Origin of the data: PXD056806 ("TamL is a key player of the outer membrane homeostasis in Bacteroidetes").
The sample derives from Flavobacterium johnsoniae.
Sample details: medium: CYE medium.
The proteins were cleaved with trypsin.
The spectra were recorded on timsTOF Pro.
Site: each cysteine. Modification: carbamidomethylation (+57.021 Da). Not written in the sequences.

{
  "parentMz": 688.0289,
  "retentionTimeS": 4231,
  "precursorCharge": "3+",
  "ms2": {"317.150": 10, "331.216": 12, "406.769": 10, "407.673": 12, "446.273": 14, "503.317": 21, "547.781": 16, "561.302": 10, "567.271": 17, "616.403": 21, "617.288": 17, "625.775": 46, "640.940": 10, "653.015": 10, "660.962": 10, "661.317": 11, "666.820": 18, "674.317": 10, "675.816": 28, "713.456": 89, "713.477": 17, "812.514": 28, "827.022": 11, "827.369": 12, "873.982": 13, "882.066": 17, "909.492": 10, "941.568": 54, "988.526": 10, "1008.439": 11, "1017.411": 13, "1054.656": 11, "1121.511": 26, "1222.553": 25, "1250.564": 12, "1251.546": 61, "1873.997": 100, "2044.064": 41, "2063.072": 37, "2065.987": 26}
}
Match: STGADGEDKFIEVPLGTVVK [90%]
Molecular formula: C91H148N22O32; Theoretical neutral mass: 2061.0630 Da; Precursor mass error: +0.9 ppm; Matched intensity: 50%; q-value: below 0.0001; Source protein: GTPase Obg (obg, A5FMX0); Location: 81-100; Precursor neutral mass: 2061.065 Da; Residues whose order the peaks leave open: S1-T2, G3-A4, D5-F10, G16-K20
Fragment annotation: 503.32 is y5; 616.40 is y6; 713.46 is y7; 812.51 is y8; 406.77 is y8^2+; 941.57 is y9; 1054.66 is y10; 1874.00 is y18; 317.15 is b4; 1008.44 is b10; 1121.51 is b11; 1250.56 is b12; 625.78 is b12^2+; 1222.55 is a12